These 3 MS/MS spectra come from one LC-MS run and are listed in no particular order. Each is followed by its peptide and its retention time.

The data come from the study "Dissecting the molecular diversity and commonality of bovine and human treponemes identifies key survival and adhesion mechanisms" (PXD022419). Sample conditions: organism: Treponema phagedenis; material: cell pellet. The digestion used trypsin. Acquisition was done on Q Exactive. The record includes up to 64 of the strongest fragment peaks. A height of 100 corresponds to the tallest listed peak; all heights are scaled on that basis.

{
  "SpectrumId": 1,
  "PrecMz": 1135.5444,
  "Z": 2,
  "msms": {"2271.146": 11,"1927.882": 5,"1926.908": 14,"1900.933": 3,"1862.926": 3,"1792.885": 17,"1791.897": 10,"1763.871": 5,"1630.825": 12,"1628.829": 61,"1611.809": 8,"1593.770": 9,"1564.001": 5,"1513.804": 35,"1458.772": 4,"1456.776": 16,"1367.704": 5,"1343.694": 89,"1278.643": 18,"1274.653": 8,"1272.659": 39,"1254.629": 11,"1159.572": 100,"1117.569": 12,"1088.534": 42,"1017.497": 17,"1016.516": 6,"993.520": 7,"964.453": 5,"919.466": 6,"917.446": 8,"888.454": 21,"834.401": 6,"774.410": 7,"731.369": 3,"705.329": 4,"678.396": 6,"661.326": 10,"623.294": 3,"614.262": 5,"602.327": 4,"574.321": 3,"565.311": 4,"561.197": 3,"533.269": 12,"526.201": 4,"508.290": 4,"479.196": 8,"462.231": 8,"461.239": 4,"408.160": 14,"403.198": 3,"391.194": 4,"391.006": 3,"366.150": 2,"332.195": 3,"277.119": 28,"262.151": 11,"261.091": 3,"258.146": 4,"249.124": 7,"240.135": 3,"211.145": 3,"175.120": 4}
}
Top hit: FEMAYN(+0.98)GIAIAAENLQAAESR
Estimated confidence: confident, 99%
Fragment annotation: 1159.572 y11 | 1343.694 y13 | 1628.829 y16 | 1088.534 y10 | 1272.659 y12 | 1513.804 y15 | 277.119 b2 | 888.454 y8 | 1017.497 y9 | 1792.885 y17 M+1 | 1456.776 y14 | 408.160 b3 | 533.269 y5 | 262.151 y2 | 1791.897 y17 | 661.326 y6 | 462.231 y4 | 479.196 b4 | 1611.809 y16-NH3 | 249.124 a2 | 774.410 y7 | 175.120 y1 | 391.194 y3 | 1862.926 y18 | 261.091 EM internal | 366.150 MAY internal
RT (min): 72.1

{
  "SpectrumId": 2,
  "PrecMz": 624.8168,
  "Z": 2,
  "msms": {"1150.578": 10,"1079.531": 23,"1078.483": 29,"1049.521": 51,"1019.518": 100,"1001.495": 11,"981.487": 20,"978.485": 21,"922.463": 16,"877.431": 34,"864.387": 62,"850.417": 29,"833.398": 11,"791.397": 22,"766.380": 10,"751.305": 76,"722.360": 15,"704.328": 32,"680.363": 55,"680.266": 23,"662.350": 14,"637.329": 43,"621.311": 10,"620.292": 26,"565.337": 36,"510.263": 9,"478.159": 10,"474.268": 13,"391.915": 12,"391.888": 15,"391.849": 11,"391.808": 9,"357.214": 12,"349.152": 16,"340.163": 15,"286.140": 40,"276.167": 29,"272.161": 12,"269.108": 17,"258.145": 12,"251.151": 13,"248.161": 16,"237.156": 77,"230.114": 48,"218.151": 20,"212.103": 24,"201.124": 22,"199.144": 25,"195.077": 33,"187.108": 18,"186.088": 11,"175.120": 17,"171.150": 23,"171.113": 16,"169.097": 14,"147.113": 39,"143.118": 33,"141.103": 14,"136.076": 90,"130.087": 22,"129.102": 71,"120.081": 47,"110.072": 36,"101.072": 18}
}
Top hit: TQPNQN(+0.98)GLFTK
Estimated confidence: confident, 99%
Fragment annotation: 1019.518 y9 | 129.102 y1-H2O | 680.363 y6 | 230.114 b2 | 120.081 immonium F | 286.140 N(+0.98)GL internal | 147.113 y1 | 565.337 y5 | 212.103 b2-H2O | 791.397 y7-NH3 | 130.087 y1-NH3 | 101.072 immonium Q | 248.161 y2 | 922.463 y8 | 340.163 QPN internal | 662.350 y6-H2O | 510.263 y9^2
RT (min): 35.0

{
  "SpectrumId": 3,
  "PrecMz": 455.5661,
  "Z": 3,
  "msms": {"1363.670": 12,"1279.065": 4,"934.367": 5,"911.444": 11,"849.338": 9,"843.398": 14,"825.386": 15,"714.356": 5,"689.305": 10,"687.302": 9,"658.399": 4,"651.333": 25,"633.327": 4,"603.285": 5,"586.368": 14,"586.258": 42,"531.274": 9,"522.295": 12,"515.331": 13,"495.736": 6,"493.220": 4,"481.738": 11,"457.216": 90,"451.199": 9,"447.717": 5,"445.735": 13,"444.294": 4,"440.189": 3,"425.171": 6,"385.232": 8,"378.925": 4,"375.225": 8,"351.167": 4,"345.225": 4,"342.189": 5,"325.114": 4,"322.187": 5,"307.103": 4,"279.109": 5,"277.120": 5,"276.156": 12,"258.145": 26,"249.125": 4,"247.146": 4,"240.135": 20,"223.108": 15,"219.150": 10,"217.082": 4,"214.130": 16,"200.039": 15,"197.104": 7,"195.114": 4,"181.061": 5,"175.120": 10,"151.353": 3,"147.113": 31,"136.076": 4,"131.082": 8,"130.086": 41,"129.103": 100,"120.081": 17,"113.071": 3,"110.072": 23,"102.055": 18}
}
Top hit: GRQN(+0.98)EKEFVEK
Estimated confidence: confident, 99%
Fragment annotation: 129.103 y1-H2O | 457.216 b4 | 586.258 b5 | 130.086 y1-NH3 | 147.113 y1 | 258.145 y2-H2O | 651.333 y5 | 102.055 immonium E | 120.081 immonium F | 214.130 b2 | 825.386 b7-H2O | 843.398 b7 | 445.735 y7-H2O^2 | 276.156 y2 | 522.295 y4 | 219.150 FV-CO internal | 375.225 y3 | 197.104 b2-NH3 | 495.736 b8^2 | 342.189 b3 | 714.356 b6 | 277.120 EF internal | 249.125 EF-CO internal | 633.327 y5-H2O | 247.146 FV internal | 440.189 b4-NH3
RT (min): 19.2